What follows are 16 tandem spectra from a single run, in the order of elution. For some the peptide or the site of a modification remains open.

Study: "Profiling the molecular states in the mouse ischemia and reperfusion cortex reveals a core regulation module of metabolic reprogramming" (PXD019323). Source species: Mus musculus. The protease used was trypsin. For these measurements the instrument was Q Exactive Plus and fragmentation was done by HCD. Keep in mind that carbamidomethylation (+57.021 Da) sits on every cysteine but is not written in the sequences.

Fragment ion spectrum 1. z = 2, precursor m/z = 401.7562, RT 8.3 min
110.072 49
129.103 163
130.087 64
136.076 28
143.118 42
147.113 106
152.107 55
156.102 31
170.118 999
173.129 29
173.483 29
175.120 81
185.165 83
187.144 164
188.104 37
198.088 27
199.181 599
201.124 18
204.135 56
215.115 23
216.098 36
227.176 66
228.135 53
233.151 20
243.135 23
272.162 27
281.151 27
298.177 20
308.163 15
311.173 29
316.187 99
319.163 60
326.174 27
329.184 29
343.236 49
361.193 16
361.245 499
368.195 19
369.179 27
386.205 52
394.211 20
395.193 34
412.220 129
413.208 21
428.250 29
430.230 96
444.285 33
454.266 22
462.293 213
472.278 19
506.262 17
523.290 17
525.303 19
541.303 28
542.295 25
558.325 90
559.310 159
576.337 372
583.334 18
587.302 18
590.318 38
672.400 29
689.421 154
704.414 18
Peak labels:
147.113  y1
361.245  y2
576.337  y5
689.421  y6
227.176  b2
129.103  y1-H2O
130.087  y1-NH3
343.236  y2-H2O
558.325  y5-H2O
559.310  y5-NH3
672.400  y6-NH3
199.181  a2
198.088  internal AGS-H2O
216.098  internal AGS
329.184  internal LAGS
430.230  internal AGSK[+86.0368]
Ranking:
#1 ILAGSK[+86.0368]K	high, 90%
Matched intensity: 46%; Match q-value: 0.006; Precursor neutral mass: 801.498 Da

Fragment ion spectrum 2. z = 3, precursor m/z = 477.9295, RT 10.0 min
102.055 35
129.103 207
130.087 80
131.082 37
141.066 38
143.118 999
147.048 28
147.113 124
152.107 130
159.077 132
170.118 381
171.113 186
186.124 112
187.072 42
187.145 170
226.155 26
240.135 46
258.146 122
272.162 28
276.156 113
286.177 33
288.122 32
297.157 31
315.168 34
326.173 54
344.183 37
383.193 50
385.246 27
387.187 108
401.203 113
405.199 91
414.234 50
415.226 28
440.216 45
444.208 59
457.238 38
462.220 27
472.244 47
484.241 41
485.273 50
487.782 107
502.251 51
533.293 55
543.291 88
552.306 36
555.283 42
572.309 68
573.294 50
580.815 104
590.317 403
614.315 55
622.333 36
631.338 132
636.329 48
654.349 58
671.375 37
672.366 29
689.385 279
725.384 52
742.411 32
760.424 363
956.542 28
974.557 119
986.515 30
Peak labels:
147.113  y1
276.156  y2
405.199  y3
533.293  y4
590.317  y5
689.385  y6
760.424  y7
974.557  y8
487.782  y8++
552.306  y9++
580.815  y10++
631.338  y11++
171.113  b2
272.162  b3
672.366  b6
129.103  y1-H2O
130.087  y1-NH3
258.146  y2-H2O
387.187  y3-H2O
572.309  y5-H2O
573.294  y5-NH3
671.375  y6-H2O
742.411  y7-H2O
956.542  y8-H2O
622.333  y11-H2O++
440.216  b5-H2O
654.349  b6-H2O
725.384  b7-H2O
143.118  a2
131.082  internal TG-CO
141.066  internal TG-H2O
159.077  internal TG
186.124  internal GK
187.072  internal GE
286.177  internal K[+86.0368]A
288.122  internal TGE
297.157  internal GKE-H2O
315.168  internal GKE
326.173  internal EK[+86.0368]-H2O
344.183  internal EK[+86.0368]
383.193  internal GEK[+86.0368]-H2O
385.246  internal K[+86.0368]AV
401.203  internal GEK[+86.0368]
414.234  internal VGKE
444.208  internal GKEE
472.244  internal GEK[+86.0368]A
502.251  internal TGEK[+86.0368]
102.055  E immonium
Ranking:
#1 GLTGEK[+86.0368]AVGKEEK	high, 90%
Matched intensity: 81%; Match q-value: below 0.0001; Precursor neutral mass: 1430.767 Da

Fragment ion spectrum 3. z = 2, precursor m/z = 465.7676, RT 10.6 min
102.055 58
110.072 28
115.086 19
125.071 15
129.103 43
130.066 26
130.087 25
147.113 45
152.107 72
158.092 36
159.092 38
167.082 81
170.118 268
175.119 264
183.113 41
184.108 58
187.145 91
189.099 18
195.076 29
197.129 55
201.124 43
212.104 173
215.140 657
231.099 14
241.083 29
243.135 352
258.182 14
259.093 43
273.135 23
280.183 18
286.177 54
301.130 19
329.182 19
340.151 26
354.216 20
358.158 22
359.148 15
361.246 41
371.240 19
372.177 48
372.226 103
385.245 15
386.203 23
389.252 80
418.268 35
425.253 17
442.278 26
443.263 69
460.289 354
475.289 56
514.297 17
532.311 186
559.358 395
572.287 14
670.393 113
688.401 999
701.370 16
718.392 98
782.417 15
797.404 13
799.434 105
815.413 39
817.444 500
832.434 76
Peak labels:
175.119  y1
389.252  y2
460.289  y3
559.358  y4
280.183  y4++
688.401  y5
817.444  y6
243.135  b2
372.177  b3
158.092  y1-NH3
371.240  y2-H2O
372.226  y2-NH3
442.278  y3-H2O
443.263  y3-NH3
670.393  y5-H2O
799.434  y6-H2O
215.140  a2
231.099  internal EE-CO
241.083  internal EE-H2O
258.182  internal AK[+86.0368]-CO
259.093  internal EE
286.177  internal AK[+86.0368]
385.245  internal VAK[+86.0368]
102.055  E immonium
Ranking:
#1 LEEVAK[+86.0368]R	high, 90%
Matched intensity: 69%; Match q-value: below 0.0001; Precursor neutral mass: 929.521 Da

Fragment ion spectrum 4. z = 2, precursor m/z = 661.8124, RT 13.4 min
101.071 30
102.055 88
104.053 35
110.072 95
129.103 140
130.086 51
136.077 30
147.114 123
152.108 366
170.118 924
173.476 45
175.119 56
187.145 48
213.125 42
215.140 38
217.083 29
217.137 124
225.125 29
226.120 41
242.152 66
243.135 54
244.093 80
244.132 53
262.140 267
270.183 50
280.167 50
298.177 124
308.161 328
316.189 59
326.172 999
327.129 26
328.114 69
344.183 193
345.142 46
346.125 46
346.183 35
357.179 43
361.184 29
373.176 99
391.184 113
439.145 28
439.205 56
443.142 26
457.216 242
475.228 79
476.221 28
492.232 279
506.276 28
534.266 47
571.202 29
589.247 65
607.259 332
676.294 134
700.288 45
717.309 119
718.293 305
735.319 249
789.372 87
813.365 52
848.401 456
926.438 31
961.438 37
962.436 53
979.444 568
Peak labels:
147.114  y1
262.140  y2
391.184  y3
492.232  y4
607.259  y5
735.319  y6
848.401  y7
979.444  y8
344.183  b2
475.228  b3
129.103  y1-H2O
130.086  y1-NH3
244.132  y2-H2O
373.176  y3-H2O
589.247  y5-H2O
717.309  y6-H2O
718.293  y6-NH3
961.438  y8-H2O
326.172  b2-H2O
457.216  b3-H2O
102.055  a1
316.189  a2
217.083  internal DT
242.152  internal LQ
244.093  internal QD
327.129  internal QDT-H2O
328.114  internal DTE-H2O
345.142  internal QDT
346.125  internal DTE
346.183  internal K[+86.0368]M
357.179  internal LQD
101.071  Q immonium
104.053  M immonium
Ranking:
#1 EK[+86.0368]MLQDTEDK	high, 90%
Matched intensity: 63%; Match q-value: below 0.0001; Precursor neutral mass: 1321.610 Da

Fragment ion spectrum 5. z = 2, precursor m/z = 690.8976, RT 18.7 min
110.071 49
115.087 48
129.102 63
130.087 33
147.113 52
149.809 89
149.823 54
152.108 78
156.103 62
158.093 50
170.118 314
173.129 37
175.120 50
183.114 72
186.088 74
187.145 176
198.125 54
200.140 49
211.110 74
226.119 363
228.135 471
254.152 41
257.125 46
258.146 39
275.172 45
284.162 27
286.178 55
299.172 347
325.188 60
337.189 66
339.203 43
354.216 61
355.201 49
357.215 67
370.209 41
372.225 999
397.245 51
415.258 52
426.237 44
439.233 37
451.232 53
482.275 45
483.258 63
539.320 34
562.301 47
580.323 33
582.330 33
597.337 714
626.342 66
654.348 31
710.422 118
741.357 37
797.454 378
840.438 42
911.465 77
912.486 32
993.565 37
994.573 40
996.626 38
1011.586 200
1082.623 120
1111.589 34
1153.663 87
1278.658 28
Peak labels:
147.113  y1
275.172  y2
372.225  y3
597.337  y5
710.422  y6
797.454  y7
1011.586  y8
1082.623  y9
1153.663  y10
228.135  b2
299.172  b3
370.209  b4
129.102  y1-H2O
130.087  y1-NH3
258.146  y2-NH3
354.216  y3-H2O
355.201  y3-NH3
482.275  y4-H2O
483.258  y4-NH3
211.110  b2-NH3
654.348  b6-NH3
200.140  a2
158.093  internal NA-CO
186.088  internal NA
198.125  internal PQ-CO
226.119  internal PQ
257.125  internal NAA
286.178  internal AK[+86.0368]
339.203  internal LPQ
357.215  internal AAK[+86.0368]
397.245  internal K[+86.0368]SL-H2O
415.258  internal K[+86.0368]SL
426.237  internal SLPQ
451.232  internal PQPQ
Ranking:
#1 LNAAK[+86.0368]SLPQPQK	high, 90%
Matched intensity: 73%; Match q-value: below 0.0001; Precursor neutral mass: 1379.781 Da

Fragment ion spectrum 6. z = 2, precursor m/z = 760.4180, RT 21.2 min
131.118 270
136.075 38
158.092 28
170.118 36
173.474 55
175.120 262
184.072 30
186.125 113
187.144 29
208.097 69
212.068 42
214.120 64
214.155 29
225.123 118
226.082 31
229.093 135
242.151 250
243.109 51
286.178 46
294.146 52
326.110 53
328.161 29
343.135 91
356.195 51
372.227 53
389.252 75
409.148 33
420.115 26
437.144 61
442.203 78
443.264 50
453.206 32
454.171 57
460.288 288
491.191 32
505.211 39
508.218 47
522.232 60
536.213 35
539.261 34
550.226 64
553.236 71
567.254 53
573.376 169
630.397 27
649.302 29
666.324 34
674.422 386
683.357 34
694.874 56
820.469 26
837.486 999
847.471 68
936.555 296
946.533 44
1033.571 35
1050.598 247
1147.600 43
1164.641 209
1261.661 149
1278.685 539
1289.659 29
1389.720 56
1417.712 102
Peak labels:
175.120  y1
389.252  y2
460.288  y3
573.376  y4
674.422  y5
837.486  y6
936.555  y7
1050.598  y8
1164.641  y9
1278.685  y10
242.151  b2
356.195  b3
158.092  y1-NH3
372.227  y2-NH3
443.264  y3-NH3
1033.571  y8-NH3
1261.661  y10-NH3
1389.720  y11-NH3
694.874  y11-H2O++
225.123  b2-NH3
567.254  b5-NH3
666.324  b6-NH3
214.155  a2
186.125  internal NV-CO
214.120  internal NV
229.093  internal NN
243.109  internal QN
286.178  internal AK[+86.0368]
328.161  internal NNV
343.135  internal NNN
442.203  internal NNNV
136.075  Y immonium
Ranking:
#1 LQNNNVYTIAK[+86.0368]R	high, 90%
Matched intensity: 75%; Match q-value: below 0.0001; Precursor neutral mass: 1518.821 Da

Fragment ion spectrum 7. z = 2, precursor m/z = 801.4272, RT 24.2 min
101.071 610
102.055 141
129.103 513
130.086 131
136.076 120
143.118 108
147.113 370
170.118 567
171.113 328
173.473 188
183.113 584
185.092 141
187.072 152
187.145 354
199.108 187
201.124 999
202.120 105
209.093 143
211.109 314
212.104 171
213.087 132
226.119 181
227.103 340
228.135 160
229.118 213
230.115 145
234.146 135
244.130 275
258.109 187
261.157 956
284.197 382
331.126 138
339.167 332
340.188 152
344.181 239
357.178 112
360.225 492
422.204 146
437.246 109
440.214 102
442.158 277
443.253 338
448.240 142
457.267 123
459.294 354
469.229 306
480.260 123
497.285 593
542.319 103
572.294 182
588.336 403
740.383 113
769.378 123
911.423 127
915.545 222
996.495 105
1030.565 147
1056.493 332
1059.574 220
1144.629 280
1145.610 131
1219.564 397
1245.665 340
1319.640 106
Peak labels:
147.113  y1
261.157  y2
360.225  y3
459.294  y4
588.336  y5
915.545  y7
1144.629  y9
1245.665  y10
229.118  b2
357.178  b3
129.103  y1-H2O
130.086  y1-NH3
244.130  y2-NH3
211.109  b2-H2O
339.167  b3-H2O
440.214  b4-H2O
996.495  b8-H2O
102.055  a1
201.124  a2
331.126  internal TND
443.253  internal DLK[+86.0368]
457.267  internal LK[+86.0368]E
542.319  internal K[+86.0368]EVV
572.294  internal DLK[+86.0368]E
101.071  Q immonium
Ranking:
#1 EVQTNDLK[+86.0368]EVVNK	high, 90%
Matched intensity: 49%; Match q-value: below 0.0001; Precursor neutral mass: 1600.840 Da

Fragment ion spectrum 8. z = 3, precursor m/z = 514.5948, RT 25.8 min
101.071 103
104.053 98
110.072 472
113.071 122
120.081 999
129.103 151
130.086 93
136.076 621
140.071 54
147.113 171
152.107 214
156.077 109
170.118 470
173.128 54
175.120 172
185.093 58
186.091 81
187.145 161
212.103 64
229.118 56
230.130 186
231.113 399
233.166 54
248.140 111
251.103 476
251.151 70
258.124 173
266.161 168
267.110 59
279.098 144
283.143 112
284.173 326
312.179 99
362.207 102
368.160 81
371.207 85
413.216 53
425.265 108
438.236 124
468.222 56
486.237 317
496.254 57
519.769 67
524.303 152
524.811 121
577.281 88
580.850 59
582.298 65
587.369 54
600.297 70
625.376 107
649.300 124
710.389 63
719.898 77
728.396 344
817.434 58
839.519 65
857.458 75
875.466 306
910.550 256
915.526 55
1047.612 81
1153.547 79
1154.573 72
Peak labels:
147.113  y1
284.173  y2
413.216  y3
728.396  y5
875.466  y6
438.236  y6++
519.769  y7++
1153.547  y8
577.281  y8++
129.103  y1-H2O
130.086  y1-NH3
266.161  y2-H2O
496.254  y4-H2O
710.389  y5-H2O
857.458  y6-H2O
258.124  b2-H2O
371.207  b3-H2O
486.237  b4-H2O
649.300  b5-H2O
101.071  a1
248.140  a2
229.118  internal LD
251.103  internal DY-CO
267.110  internal EH
279.098  internal DY
362.207  internal FK[+86.0368]
368.160  internal TEH
110.072  H immonium
120.081  F immonium
136.076  Y immonium
Ranking:
#1 QFLDYFK[+86.0368]TEHK	moderate, 80%
#2 anything else	very low, 20%
Precursor neutral mass: 1540.763 Da

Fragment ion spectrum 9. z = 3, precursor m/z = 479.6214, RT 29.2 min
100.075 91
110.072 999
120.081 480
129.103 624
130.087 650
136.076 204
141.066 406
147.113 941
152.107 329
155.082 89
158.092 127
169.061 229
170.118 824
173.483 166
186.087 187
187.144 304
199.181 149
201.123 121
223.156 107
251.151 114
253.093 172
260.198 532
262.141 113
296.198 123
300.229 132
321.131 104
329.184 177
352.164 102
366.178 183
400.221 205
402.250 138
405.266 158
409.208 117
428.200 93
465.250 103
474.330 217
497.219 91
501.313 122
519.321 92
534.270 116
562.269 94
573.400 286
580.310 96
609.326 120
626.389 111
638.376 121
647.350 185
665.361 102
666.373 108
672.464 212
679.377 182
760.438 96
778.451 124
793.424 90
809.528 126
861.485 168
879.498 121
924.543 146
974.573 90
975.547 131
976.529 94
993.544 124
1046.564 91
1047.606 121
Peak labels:
147.113  y1
260.198  y2
187.144  y3++
474.330  y4
573.400  y5
672.464  y6
809.528  y7
405.266  y7++
924.543  y8
519.321  y9++
626.389  y10++
186.087  b2
400.221  b3
129.103  y1-H2O
130.087  y1-NH3
169.061  b2-NH3
1046.564  b9-H2O
158.092  a2
201.123  internal VT
253.093  internal DH
329.184  internal NK[+86.0368]
352.164  internal DHV
366.178  internal LDH
465.250  internal LDHV
580.310  internal K[+86.0368]LDH
110.072  H immonium
Ranking:
#1 ANK[+86.0368]LDHVVTIIK	high, 90%
Matched intensity: 54%; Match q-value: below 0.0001; Precursor neutral mass: 1435.842 Da

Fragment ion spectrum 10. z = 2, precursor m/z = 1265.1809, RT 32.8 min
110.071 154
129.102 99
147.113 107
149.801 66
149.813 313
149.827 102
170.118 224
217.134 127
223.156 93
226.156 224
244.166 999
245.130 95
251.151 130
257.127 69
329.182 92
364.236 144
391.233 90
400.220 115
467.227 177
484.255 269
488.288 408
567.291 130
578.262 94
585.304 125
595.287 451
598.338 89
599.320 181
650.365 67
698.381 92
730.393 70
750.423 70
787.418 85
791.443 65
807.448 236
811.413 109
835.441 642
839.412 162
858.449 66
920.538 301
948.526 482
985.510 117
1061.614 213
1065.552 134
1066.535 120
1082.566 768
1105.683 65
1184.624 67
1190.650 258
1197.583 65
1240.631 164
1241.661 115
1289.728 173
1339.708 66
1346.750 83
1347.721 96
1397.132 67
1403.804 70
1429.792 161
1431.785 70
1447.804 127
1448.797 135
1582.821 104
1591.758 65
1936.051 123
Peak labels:
147.113  y1
244.166  y2
391.233  y3
488.288  y4
730.393  y6
787.418  y7
985.510  y9
1082.566  y10
1240.631  y12
1339.708  y13
257.127  b3
585.304  b6
698.381  b7
835.441  b8
948.526  b9
1061.614  b10
1190.650  b11
1289.728  b12
1346.750  b13
1447.804  b14
129.102  y1-H2O
226.156  y2-H2O
599.320  y5-NH3
1065.552  y10-NH3
567.291  b6-H2O
1429.792  b14-H2O
807.448  a8
920.538  a9
217.134  internal PF-CO
223.156  internal LH-CO
245.130  internal PF
251.151  internal LH
329.182  internal GGK[+86.0368]
364.236  internal LHI
400.220  internal AGGK[+86.0368]
467.227  internal PPTGN
595.287  internal PPTGNQ
110.071  H immonium
1448.797  b14 isotope
Ranking:
#1 GQAGGK[+86.0368]LHIIEVGTPPTGNQPFPK	high, 90%
Matched intensity: 75%; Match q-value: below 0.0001; Precursor neutral mass: 2528.347 Da

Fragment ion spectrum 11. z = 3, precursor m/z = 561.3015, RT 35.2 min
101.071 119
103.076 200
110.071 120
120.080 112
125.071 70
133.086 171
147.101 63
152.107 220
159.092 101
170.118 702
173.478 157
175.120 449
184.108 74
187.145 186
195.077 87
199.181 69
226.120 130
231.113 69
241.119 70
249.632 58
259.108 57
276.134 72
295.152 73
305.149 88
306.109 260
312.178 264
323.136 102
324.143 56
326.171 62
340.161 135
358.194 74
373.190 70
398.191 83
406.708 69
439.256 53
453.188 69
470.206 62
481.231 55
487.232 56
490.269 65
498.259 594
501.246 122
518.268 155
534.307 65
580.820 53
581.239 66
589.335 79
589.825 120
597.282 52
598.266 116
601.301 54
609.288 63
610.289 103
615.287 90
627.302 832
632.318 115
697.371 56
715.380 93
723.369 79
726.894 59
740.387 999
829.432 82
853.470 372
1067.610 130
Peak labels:
175.120  y1
312.178  y2
498.259  y3
249.632  y3++
627.302  y4
740.387  y5
853.470  y6
1067.610  y7
534.307  y7++
340.161  b3
487.232  b4
615.287  b5
829.432  b6
295.152  y2-NH3
481.231  y3-NH3
241.119  y3-NH3++
609.288  y4-H2O
305.149  y4-H2O++
723.369  y5-NH3
589.335  y8-H2O++
589.825  y8-NH3++
726.894  y10-H2O++
195.077  b2-NH3
323.136  b3-NH3
470.206  b4-NH3
597.282  b5-H2O
598.266  b5-NH3
406.708  b6-NH3++
184.108  a2
226.120  internal PQ
276.134  internal QF
373.190  internal PQF
453.188  internal EWH
490.269  internal FQK[+86.0368]
501.246  internal PQFQ
715.380  internal PQFQK[+86.0368]
101.071  Q immonium
110.071  H immonium
120.080  F immonium
159.092  W immonium
Ranking:
#1 NPQFQK[+86.0368]LLEWHR	high, 90%
Matched intensity: 67%; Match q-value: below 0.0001; Precursor neutral mass: 1680.883 Da

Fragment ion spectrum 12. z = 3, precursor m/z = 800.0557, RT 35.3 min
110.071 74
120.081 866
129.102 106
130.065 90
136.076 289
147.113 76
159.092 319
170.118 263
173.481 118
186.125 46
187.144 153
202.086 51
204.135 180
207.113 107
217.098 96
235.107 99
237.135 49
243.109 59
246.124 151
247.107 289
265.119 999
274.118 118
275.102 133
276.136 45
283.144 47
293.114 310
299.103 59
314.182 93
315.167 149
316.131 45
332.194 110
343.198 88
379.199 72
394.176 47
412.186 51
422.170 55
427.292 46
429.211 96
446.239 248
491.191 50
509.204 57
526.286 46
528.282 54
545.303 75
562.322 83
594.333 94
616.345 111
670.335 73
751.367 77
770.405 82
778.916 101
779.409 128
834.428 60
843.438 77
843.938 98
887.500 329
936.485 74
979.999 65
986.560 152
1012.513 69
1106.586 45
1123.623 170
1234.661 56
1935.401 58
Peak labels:
147.113  y1
204.135  y2
332.194  y3
446.239  y4
545.303  y5
616.345  y6
887.500  y8
986.560  y9
1123.623  y10
562.322  y10++
778.916  y14++
843.438  y15++
936.485  y16++
979.999  y17++
293.114  b2
129.102  y1-H2O
186.125  y2-H2O
314.182  y3-H2O
315.167  y3-NH3
429.211  y4-NH3
528.282  y5-NH3
1106.586  y10-NH3
1234.661  y11-NH3
770.405  y14-NH3++
834.428  y15-H2O++
275.102  b2-H2O
422.170  b3-H2O
509.204  b4-H2O
265.119  a2
412.186  a3
207.113  internal FS-CO
217.098  internal FS-H2O
235.107  internal FS
237.135  internal HV
243.109  internal NQ
246.124  internal SW-CO
274.118  internal SW
276.136  internal FQ
316.131  internal WE
343.198  internal GK[+86.0368]A
110.071  H immonium
120.081  F immonium
136.076  Y immonium
159.092  W immonium
843.938  y15++ isotope
Ranking:
#1 EYFSWEGTFQHVGK[+86.0368]AVNQGK	high, 90%
Matched intensity: 79%; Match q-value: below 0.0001; Precursor neutral mass: 2397.145 Da

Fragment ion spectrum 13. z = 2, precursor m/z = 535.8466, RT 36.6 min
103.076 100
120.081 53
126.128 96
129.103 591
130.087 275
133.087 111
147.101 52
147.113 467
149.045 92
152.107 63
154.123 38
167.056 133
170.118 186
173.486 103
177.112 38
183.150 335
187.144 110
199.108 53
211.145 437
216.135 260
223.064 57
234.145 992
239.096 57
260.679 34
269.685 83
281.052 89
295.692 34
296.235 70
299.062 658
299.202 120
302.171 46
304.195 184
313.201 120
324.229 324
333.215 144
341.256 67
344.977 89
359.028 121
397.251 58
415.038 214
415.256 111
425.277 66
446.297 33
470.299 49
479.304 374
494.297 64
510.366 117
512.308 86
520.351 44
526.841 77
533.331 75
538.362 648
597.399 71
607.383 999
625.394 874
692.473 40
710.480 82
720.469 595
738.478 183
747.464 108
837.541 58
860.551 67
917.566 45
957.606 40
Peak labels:
147.113  y1
234.145  y2
333.215  y3
957.606  y8
479.304  y8++
738.478  b6
837.541  b7
129.103  y1-H2O
130.087  y1-NH3
216.135  y2-H2O
470.299  y8-H2O++
720.469  b6-H2O
710.480  a6
526.841  prec-H2O++
415.256  internal LK[+86.0368]S
512.308  internal K[+86.0368]SLP
Ranking:
#1 LLK[+86.0368]SLPVSK	very low, 25%
#2 anything else	moderate, 75%
Precursor neutral mass: 1069.679 Da

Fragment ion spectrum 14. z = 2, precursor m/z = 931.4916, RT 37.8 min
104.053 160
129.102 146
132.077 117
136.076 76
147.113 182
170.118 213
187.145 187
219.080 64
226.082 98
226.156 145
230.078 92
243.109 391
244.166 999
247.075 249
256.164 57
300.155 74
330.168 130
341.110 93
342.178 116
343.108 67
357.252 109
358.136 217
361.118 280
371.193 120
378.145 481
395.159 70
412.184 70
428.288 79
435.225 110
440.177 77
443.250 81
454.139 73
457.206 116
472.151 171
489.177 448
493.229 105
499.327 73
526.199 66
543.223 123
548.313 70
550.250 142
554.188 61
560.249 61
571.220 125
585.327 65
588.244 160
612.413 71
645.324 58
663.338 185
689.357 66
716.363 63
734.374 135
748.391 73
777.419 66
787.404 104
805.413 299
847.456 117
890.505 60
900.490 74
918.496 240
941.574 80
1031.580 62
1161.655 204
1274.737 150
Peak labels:
147.113  y1
244.166  y2
357.252  y3
428.288  y4
499.327  y5
612.413  y6
941.574  y8
1161.655  y10
1274.737  y11
247.075  b2
361.118  b3
489.177  b4
588.244  b5
129.102  y1-H2O
226.156  y2-H2O
343.108  b3-H2O
472.151  b4-NH3
571.220  b5-NH3
219.080  a2
560.249  a5
230.078  internal DN
243.109  internal NQ
256.164  internal LAA
300.155  internal DLA
330.168  internal K[+86.0368]D
342.178  internal NQV
358.136  internal DNQ
371.193  internal DLAA
435.225  internal GYK[+86.0368]
443.250  internal K[+86.0368]DL
457.206  internal DNQV
493.229  internal YK[+86.0368]D
548.313  internal LGYK[+86.0368]
550.250  internal GYK[+86.0368]D
104.053  M immonium
136.076  Y immonium
Ranking:
#1 MDNQVLGYK[+86.0368]DLAAIPK	high, 90%
Matched intensity: 64%; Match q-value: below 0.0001; Precursor neutral mass: 1860.969 Da

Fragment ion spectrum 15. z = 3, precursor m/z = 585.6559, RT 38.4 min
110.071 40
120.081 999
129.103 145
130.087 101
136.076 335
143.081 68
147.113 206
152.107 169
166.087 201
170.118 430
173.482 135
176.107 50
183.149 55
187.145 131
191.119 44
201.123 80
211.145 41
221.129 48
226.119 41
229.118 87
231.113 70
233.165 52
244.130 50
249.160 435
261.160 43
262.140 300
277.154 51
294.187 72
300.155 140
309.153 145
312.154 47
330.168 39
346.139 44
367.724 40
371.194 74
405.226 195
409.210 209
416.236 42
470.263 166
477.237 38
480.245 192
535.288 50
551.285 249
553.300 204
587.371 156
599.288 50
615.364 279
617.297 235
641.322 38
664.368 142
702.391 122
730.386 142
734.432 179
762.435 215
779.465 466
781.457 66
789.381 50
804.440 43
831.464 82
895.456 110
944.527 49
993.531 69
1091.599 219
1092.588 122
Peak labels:
147.113  y1
262.140  y2
409.210  y3
480.245  y4
551.285  y5
664.368  y6
993.531  y8
804.440  y13++
405.226  b3
615.364  b5
762.435  b6
1091.599  b8
129.103  y1-H2O
130.087  y1-NH3
244.130  y2-H2O
231.113  b2-H2O
221.129  a2
587.371  a5
300.155  internal DLA
371.194  internal DLAA
477.237  internal FK[+86.0368]D
120.081  F immonium
Ranking:
#1 FTRPLFK[+86.0368]DLAAFDK	high, 90%
Matched intensity: 45%; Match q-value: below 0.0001; Precursor neutral mass: 1753.946 Da

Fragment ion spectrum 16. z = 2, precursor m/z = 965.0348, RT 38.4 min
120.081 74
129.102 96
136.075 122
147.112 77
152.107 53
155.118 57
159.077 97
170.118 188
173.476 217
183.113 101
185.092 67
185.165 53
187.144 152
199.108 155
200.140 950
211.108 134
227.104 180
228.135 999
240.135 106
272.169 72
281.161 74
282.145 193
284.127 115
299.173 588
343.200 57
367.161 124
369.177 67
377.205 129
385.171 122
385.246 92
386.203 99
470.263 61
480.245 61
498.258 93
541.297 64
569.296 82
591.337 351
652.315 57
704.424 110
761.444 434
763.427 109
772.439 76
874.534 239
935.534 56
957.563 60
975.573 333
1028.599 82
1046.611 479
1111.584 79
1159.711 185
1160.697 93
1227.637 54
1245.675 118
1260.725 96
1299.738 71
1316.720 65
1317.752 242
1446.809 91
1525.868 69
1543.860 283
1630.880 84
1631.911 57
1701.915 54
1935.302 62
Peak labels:
147.112  y1
377.205  y3
591.337  y4
704.424  y5
761.444  y6
874.534  y7
975.573  y8
1046.611  y9
1159.711  y10
1260.725  y11
1317.752  y12
1446.809  y13
1543.860  y14
772.439  y14++
1630.880  y15
1701.915  y16
228.135  b2
299.173  b3
386.203  b4
129.102  y1-H2O
957.563  y8-H2O
1028.599  y9-H2O
1299.738  y12-H2O
1525.868  y14-H2O
763.427  y14-H2O++
211.108  b2-NH3
281.161  b3-H2O
282.145  b3-NH3
369.177  b4-NH3
200.140  a2
159.077  internal AS
185.092  internal SP
199.108  internal PE-CO
227.104  internal PE
284.127  internal PEG
343.200  internal GTLA
385.171  internal ASPE
385.246  internal GLK[+86.0368]
498.258  internal PEGTL
569.296  internal PEGTLA
Ranking:
#1 NLASPEGTLATLGLK[+86.0368]TEK	high, 90%
Matched intensity: 79%; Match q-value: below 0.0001; Precursor neutral mass: 1928.055 Da